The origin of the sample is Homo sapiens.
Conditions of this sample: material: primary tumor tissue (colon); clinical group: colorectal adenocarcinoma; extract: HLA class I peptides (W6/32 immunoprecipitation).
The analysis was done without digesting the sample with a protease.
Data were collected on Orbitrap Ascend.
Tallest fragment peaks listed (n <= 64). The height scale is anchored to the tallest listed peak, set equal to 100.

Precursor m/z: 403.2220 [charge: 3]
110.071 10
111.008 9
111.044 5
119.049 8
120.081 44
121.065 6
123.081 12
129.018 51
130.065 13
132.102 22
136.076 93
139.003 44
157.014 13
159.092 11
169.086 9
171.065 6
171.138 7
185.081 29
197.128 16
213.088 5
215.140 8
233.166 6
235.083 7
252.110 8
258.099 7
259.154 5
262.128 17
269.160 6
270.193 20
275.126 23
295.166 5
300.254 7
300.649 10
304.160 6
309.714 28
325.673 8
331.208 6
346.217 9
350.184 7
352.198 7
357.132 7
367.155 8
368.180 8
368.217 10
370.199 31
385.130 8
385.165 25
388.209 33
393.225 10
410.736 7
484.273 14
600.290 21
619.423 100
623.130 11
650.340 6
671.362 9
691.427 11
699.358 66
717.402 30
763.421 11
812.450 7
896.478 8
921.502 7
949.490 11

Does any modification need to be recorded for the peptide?
None to report.

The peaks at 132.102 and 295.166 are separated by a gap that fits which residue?
Difference 163.064, in line with tyrosine (Y) (residue mass 163.063).

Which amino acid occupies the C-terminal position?
It is leucine or isoleucine (L/I).

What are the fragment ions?
132.102  y(1)
295.166  y(2)
275.126  b(2)
388.209  b(3)
600.290  b(5)
300.649  b(5)²⁺
699.358  b(6)
350.184  b(6)²⁺
812.450  b(7)
370.199  b(3)-H2O
671.362  a(6)
110.071  imm(H)
136.076  imm(Y)

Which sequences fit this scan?
HHIPDVITYL (99%)

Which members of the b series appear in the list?
b2, b3, b5, b6 and b7.

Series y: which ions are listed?
y1 and y2.

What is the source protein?
Squalene synthase (FDFT1, P37268), residues 268 to 277.

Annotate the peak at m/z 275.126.
The signal at m/z 275.126 is annotated b(2): the first 2 residues (HH), charge 1+.